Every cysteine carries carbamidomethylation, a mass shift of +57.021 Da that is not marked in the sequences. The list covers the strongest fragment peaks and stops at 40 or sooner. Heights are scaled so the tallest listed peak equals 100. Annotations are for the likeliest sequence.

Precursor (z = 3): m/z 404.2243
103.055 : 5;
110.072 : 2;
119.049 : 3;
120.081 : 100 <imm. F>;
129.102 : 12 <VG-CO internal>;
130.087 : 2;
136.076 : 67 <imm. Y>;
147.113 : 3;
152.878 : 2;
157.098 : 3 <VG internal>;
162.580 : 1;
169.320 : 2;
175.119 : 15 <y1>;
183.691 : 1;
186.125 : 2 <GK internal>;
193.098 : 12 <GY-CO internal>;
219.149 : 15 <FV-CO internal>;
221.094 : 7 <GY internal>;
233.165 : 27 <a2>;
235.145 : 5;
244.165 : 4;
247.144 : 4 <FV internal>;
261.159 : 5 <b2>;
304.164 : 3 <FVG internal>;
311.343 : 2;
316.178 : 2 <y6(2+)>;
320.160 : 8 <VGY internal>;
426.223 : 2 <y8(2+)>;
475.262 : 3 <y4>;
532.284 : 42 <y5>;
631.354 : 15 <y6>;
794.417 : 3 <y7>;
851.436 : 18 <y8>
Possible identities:
* LFVGYVGGKDR: leaning
* IFVGYVGGKDR: doubtful
Leucine and isoleucine cannot be told apart here.
Precursor neutral mass: 1209.651 Da

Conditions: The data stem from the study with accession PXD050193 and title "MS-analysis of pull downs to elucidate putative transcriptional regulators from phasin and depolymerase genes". Material from Cupriavidus necator H16 was analysed. Conditions of this sample: strain: Re2058/pCB113 (derived from H16); material: promoter pull-down eluate from crude protein extract; medium: mineral salts medium with canola oil and urea; treatment: promoter DNA pull-down. The proteins underwent trypsin digestion. Instrument of acquisition: Q Exactive HF. Where isotope peaks gave a fragment's charge, it was converted to its singly charged m/z.